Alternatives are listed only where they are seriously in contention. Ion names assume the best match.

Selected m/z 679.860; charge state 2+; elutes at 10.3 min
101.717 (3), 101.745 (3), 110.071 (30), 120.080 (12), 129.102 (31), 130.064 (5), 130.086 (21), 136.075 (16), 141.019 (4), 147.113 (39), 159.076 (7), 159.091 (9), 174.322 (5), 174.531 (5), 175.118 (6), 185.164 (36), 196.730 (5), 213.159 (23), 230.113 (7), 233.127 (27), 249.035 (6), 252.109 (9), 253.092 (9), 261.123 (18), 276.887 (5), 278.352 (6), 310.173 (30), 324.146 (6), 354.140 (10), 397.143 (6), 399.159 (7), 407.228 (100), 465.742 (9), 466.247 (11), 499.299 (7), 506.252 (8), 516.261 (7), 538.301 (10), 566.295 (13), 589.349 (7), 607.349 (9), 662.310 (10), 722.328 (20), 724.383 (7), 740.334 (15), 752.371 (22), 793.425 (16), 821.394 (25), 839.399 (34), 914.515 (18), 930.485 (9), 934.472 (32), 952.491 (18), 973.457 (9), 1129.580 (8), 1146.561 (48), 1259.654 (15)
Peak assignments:
* 147.113 = y1+
* 310.173 = y2+
* 407.228 = y3+
* 607.349 = y5+
* 793.425 = y6+
* 930.485 = y7+
* 465.742 = y7++
* 1146.561 = y9+
* 1259.654 = y10+
* 213.159 = b2+
* 566.295 = b5+
* 752.371 = b6+
* 839.399 = b7+
* 952.491 = b8+
* 129.102 = y1-H2O+
* 130.086 = y1-NH3+
* 821.394 = b7-H2O+
* 934.472 = b8-H2O+
* 516.261 = b9-H2O++
* 185.164 = a2+
* 538.301 = a5+
* 724.383 = a6+
* 233.127 = internal-PY-CO
* 253.092 = internal-DH
* 261.123 = internal-PY
* 324.146 = internal-HW
* 354.140 = internal-TDH
* 110.071 = immonium H
* 136.075 = immonium Y
* 159.091 = immonium W
* 466.247 = y7++ M+1
Peptide: VLTDHWSIPYK (prob. 99%)
Cleavages seen: 9 of 10 | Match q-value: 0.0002 | Precursor neutral mass: 1357.705 Da | Residues whose order the peaks leave open: T3-D4

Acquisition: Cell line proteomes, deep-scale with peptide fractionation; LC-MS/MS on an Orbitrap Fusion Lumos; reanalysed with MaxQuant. The proteins underwent trypsin digestion. Mass spectrometer used: Orbitrap Fusion Lumos.